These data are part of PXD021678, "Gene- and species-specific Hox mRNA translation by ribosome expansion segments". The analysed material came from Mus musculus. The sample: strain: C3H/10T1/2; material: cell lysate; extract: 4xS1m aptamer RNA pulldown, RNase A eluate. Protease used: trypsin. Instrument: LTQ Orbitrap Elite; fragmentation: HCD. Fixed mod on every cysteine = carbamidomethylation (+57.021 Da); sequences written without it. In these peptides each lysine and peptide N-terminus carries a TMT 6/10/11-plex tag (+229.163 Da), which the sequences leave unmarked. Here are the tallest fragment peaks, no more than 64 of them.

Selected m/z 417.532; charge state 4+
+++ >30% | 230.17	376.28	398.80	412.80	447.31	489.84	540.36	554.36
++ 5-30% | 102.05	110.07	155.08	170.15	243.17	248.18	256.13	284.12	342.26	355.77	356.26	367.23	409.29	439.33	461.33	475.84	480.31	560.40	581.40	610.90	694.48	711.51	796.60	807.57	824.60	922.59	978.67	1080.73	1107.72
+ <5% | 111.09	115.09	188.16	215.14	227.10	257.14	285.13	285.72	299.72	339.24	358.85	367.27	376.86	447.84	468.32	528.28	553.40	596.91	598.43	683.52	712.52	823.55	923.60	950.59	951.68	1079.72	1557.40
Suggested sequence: VRLLLPGELAK - very strong
PTMs: only the fixed ones
Chemical formula: C72[13C]8H141N17[15N]2O18
Calculated monoisotopic mass: 1666.0911 Da
Intensity explained: 67%
Cleavages seen: 9 of 10
Observed mass: 1666.099 Da
Stretches of unproven order: V1-R2
Matched peaks: 102.05 [immonium E]; 155.08 [int(PG)]; 230.17 [whole tag]; 243.17 [b2(2+)]; 284.12 [int(PGE)]; 299.72 [b3(2+)]; 356.26 [b4(2+)]; 376.28 [y1]; 412.80 [b5(2+)]; 447.31 [y2]; 461.33 [b6(2+)]; 489.84 [b7(2+)]; 554.36 [b8(2+)]; 560.40 [y3]; 581.40 [b3-NH3]; 598.43 [b3]; 610.90 [b9(2+)]; 694.48 [b4-NH3]; 711.51 [b4]; 796.60 [a5]; 807.57 [b5-NH3]; 824.60 [b5]; 978.67 [b7]; 1079.72 [a8]; 1080.73 [a8 13C]; 1107.72 [b8]